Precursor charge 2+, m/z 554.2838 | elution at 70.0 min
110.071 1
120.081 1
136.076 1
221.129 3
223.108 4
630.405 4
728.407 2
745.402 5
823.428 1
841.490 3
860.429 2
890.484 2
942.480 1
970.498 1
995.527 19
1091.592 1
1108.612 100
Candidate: HFDSRSVIF [90%]
Chemical formula: C51H74N14O14 | Theoretical neutral mass: 1106.5509 Da | Mass error: +1.9 ppm | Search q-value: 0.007 | Organism: Homo sapiens | Stretches of unproven order: D3-I8
Assigned peaks:
* 110.07 = H immonium
* 120.08 = F immonium
* 823.43 = y7
* 942.48 = b8
* 970.50 = y8

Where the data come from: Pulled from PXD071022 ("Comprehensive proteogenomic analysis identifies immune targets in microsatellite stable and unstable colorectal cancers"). Origin (species): Homo sapiens. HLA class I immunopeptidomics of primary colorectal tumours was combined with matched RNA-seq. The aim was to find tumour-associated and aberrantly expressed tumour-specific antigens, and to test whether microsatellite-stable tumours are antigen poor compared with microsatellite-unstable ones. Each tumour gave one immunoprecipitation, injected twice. Frozen tumour tissue was homogenised and lysed in CHAPS. MHC I complexes were immunoprecipitated with W6/32, eluted with acid and peptides desalted on C18 stage tips. Runs used a nanoLC Aurora 25 cm C18 column with a 106 min gradient on an Orbitrap Ascend in DDA mode. Sample conditions: material: primary tumor tissue (sigmoid colon); clinical group: colon adenocarcinoma; extract: HLA class I peptides (W6/32 immunoprecipitation). No protease step here; the peptides were measured undigested. The experiment used Orbitrap Ascend as its mass spectrometer.